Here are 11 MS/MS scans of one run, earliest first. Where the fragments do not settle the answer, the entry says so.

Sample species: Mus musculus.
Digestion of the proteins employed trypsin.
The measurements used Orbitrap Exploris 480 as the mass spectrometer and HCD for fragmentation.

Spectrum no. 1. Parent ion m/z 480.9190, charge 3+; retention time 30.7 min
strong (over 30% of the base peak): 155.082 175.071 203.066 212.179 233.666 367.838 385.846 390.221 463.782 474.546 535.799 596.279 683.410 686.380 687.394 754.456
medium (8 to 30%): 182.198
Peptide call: SDAPGSTAAPRPVSK, 90%
Measured neutral mass: 1439.735 Da
Peak labels: {"683.410": "y6", "754.456": "y7", "535.799": "y11^2+", "203.066": "b2", "175.071": "a2"}

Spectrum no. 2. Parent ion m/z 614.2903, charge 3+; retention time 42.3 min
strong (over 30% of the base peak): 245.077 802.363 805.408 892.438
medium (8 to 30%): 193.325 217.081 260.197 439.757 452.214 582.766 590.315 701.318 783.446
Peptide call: DEAKEQTFSGGTSQDIK, 90%
Measured neutral mass: 1839.849 Da
Peak labels: {"260.197": "y2", "590.315": "y5", "805.408": "y8", "892.438": "y9", "245.077": "b2", "701.318": "b6", "802.363": "b7", "217.081": "a2"}

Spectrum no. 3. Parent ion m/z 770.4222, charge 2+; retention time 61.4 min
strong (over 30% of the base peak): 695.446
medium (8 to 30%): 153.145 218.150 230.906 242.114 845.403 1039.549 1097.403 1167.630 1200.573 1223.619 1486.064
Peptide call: ASTLKDNDPPIAVAK, 90%
Measured neutral mass: 1538.830 Da
Peak labels: {"218.150": "y2", "695.446": "y7", "1039.549": "y10", "1167.630": "y11", "845.403": "b8", "1223.619": "b12", "242.114": "b3-18"}

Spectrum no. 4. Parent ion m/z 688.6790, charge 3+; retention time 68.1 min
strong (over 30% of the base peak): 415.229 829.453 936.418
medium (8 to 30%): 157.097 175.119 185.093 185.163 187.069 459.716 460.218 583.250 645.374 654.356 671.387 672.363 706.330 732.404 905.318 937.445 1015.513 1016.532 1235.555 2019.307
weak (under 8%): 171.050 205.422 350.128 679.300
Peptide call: KEEYGVTELGEPSNSAVVR, 90%
Measured neutral mass: 2063.015 Da
Peak labels: {"175.119": "y1", "645.374": "y6", "732.404": "y7", "829.453": "y8", "415.229": "y8^2+", "1015.513": "y10", "706.330": "b6", "936.418": "b8", "1235.555": "b11", "185.093": "b3-18^2+", "459.716": "b8-18^2+", "157.097": "internal GV", "187.069": "internal GE"}

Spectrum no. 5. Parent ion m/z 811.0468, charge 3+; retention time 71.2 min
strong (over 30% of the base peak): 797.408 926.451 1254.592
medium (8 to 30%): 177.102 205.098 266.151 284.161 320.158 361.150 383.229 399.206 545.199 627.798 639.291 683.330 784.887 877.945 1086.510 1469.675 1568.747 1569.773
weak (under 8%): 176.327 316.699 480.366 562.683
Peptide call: GFSSSNPSVVSQPASSDPHRSPFG, 90%
Measured neutral mass: 2430.119 Da
Peak labels: {"320.158": "y3", "797.408": "y7", "399.206": "y7^2+", "1086.510": "y10", "1254.592": "y12", "627.798": "y12^2+", "1469.675": "y14", "1568.747": "y15", "784.887": "y15^2+", "926.451": "y18^2+", "205.098": "b2", "683.330": "y6-17", "361.150": "b4-18", "177.102": "a2", "266.151": "internal PSV-18", "284.161": "internal PSV", "383.229": "internal PSVV"}

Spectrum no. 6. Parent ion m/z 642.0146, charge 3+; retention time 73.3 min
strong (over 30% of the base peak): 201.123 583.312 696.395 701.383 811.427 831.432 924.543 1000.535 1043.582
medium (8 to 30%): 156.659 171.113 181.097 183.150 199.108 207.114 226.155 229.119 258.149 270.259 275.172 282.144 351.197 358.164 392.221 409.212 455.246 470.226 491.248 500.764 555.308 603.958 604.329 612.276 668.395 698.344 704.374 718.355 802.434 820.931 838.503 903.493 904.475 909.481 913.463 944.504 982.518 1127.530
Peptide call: VEPKDEILPTTPISEQK, 99%
Measured neutral mass: 1923.022 Da
Peak labels: {"275.172": "y2", "491.248": "y4", "604.329": "y5", "701.383": "y6", "351.197": "y6^2+", "802.434": "y7", "903.493": "y8", "1000.535": "y9", "500.764": "y9^2+", "229.119": "b2", "698.344": "b6", "811.427": "b7", "258.149": "y2-17", "982.518": "y9-18", "904.475": "y16-17^2+", "201.123": "a2", "171.113": "internal PT-28", "181.097": "internal PT-18", "199.108": "internal PT", "226.155": "internal PK", "358.164": "internal DEI", "470.226": "internal EPKD", "583.312": "internal PKDEI", "696.395": "internal PKDEIL"}

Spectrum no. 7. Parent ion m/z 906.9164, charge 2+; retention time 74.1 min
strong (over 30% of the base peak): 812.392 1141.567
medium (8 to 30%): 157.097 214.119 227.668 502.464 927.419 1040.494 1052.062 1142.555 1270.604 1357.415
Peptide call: GVGAEEETLDPNQYYK, 90%
Measured neutral mass: 1811.818 Da
Peak labels: {"812.392": "y6", "927.419": "y7", "1040.494": "y8", "1270.604": "y10", "157.097": "b2", "214.119": "b3"}

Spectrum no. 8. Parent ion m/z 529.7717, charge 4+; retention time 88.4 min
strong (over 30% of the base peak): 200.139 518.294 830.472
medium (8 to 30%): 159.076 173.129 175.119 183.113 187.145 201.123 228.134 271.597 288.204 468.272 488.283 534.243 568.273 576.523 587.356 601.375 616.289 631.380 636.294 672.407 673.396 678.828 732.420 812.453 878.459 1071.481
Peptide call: SLKEANHDGDFGITLTELR, 90%
Measured neutral mass: 2115.058 Da
Peak labels: {"175.119": "y1", "288.204": "y2", "518.294": "y4", "631.380": "y5", "732.420": "y6", "201.123": "b2", "534.243": "b10^2+", "636.294": "b12^2+", "183.113": "b2-18", "173.129": "a2"}

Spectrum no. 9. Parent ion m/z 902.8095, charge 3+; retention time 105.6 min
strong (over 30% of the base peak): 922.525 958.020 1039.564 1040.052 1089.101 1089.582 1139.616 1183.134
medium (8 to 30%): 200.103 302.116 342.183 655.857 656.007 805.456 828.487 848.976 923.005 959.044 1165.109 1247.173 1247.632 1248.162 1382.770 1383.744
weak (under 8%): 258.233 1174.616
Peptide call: AAAQSTVYAFSARPLTGGEPVSLGSLR, 90%
Measured neutral mass: 2705.407 Da
Peak labels: {"828.487": "y8", "1382.770": "y14", "805.456": "y16^2+", "848.976": "y17^2+", "958.020": "y19^2+", "1039.564": "y20^2+", "1089.101": "y21^2+", "1139.616": "y22^2+", "1183.134": "y23^2+", "1247.173": "y24^2+", "342.183": "b4", "1174.616": "y23-17^2+", "200.103": "internal AQ"}

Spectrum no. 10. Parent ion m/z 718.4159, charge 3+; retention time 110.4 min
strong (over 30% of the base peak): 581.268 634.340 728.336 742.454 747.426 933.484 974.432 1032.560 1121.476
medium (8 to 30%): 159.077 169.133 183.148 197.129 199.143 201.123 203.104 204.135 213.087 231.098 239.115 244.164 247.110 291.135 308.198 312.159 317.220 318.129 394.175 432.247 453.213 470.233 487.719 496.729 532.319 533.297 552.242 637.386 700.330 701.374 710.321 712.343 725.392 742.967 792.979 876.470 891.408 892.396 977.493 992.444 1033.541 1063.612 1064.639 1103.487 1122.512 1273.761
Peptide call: SADPVVTPLPLPLKPGEPGLR, 90%
Measured neutral mass: 2152.226 Da
Peak labels: {"725.392": "y7", "1063.612": "y10", "532.319": "y10^2+", "1273.761": "y12", "637.386": "y12^2+", "742.454": "y14^2+", "792.979": "y15^2+", "159.077": "b2", "470.233": "b5"}

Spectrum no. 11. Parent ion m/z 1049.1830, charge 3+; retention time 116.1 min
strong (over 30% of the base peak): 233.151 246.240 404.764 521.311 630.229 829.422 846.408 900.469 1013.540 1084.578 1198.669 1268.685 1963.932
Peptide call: ASGSYEEQDVANGINQNVALAIAGNHFNLK picked at isotope +1, 55%
Measured neutral mass: 3144.527 Da (M+1 peak)
Peak labels: {"829.422": "y7", "1013.540": "y9", "1084.578": "y10", "1268.685": "y12"}